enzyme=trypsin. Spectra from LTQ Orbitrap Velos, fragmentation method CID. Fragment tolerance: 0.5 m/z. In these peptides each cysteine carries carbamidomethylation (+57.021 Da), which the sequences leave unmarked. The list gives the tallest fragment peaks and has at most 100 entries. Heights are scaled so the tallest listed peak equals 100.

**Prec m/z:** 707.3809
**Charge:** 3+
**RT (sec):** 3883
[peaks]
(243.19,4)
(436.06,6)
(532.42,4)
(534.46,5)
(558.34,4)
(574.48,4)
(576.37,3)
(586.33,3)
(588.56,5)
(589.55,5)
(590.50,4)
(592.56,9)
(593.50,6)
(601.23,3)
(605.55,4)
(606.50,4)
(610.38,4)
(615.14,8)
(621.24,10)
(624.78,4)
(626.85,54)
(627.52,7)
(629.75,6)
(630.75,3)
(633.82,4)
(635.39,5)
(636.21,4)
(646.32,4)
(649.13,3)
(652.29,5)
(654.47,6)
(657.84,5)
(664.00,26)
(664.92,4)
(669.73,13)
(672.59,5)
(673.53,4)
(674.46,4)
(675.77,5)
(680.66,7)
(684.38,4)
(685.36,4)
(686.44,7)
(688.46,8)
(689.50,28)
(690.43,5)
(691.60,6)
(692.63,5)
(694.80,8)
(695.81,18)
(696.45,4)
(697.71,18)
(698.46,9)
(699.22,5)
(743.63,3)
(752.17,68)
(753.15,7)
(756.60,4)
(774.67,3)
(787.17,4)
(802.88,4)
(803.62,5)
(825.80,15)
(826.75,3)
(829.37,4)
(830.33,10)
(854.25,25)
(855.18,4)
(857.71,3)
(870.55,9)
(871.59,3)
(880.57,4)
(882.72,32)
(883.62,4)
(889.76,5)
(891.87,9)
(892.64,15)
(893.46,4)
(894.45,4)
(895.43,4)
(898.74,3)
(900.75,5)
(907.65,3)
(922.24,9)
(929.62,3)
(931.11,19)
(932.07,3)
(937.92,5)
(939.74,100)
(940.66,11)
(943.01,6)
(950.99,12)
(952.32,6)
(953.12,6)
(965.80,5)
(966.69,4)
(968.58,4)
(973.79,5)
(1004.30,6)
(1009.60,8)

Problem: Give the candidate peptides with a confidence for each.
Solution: LENGGFPYEKDLIEAIRR
Confidence: 99%
Close rivals: n/a

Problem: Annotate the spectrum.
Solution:
mz,ion
243.19,b2
626.85,y16^3
669.73,y17^3
698.46,b7-17
752.17,y12^2
825.80,y13^2
854.25,y14^2
870.55,y7
871.59,y7 isotope
882.72,y15^2
939.74,y16^2

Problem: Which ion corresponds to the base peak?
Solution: m/z 939.74 is assigned as y16^2, that is, the last 16 residues (NGGFPYEKDLIEAIRR), charge 2+.

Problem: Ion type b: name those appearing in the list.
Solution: b2.

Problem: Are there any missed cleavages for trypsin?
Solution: 2 missed: after K10 and R17.